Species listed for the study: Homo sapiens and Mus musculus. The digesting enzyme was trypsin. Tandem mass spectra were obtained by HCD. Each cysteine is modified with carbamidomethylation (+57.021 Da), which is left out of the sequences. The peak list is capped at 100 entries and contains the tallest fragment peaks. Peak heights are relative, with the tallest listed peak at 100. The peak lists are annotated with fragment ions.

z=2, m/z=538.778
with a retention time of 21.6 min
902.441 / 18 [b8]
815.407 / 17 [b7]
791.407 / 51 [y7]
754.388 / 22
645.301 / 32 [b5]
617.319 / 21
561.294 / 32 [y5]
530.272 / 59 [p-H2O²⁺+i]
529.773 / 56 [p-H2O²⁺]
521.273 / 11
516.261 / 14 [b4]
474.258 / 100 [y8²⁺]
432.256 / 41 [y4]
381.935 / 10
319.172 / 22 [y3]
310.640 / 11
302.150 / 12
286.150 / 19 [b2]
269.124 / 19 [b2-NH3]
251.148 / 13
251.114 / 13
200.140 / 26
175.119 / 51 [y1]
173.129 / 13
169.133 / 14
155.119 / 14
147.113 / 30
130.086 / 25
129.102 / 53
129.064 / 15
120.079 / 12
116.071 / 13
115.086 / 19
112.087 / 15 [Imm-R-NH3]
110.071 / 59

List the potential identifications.
  ERMVEIGSR (confidence 0.99)